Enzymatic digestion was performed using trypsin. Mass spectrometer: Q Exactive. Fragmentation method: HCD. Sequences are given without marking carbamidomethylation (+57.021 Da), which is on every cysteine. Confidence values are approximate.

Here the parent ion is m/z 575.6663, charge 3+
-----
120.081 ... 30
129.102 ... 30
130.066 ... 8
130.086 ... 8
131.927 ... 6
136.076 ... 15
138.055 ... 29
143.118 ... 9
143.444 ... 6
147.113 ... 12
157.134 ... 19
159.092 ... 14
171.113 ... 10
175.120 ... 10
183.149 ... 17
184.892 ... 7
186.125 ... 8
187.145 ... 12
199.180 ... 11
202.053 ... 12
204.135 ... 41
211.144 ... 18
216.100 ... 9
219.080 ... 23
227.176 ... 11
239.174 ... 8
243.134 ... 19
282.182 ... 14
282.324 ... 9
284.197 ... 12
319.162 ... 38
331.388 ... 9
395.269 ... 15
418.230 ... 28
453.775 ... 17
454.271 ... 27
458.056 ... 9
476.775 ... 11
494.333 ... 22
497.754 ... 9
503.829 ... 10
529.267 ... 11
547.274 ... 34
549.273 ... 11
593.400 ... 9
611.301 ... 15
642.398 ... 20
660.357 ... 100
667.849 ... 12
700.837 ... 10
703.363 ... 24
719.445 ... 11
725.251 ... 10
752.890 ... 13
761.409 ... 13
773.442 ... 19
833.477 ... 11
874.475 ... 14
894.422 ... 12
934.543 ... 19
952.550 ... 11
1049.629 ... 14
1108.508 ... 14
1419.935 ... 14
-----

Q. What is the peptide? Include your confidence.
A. LPLAVVGSNTIIEVN[Deamidated]GK (prob. 99%)

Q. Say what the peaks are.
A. 129.102 y1-H2O, 130.086 y1-NH3, 143.118 internal AV-CO, 147.113 y1, 171.113 internal AV, 183.149 a2, 186.125 y2-H2O, 199.180 internal II-CO, 204.135 y2, 211.144 b2, 216.100 internal NT, 227.176 internal II, 243.134 internal IE, 282.182 internal PLA, 284.197 internal LAV, 319.162 y3, 395.269 b4, 418.230 y4, 494.333 b5, 529.267 y5-H2O, 547.274 y5, 593.400 b6, 660.357 y6, 719.445 b8-H2O, 773.442 y7, 934.543 b10-H2O, 952.550 b10

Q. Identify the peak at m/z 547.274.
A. At m/z 547.274 the ion is y5, which denotes the last 5 residues (EVNGK), charge 1+.

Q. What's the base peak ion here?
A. It is y6 at m/z 660.357: the last 6 residues (IEVNGK), charge 1+.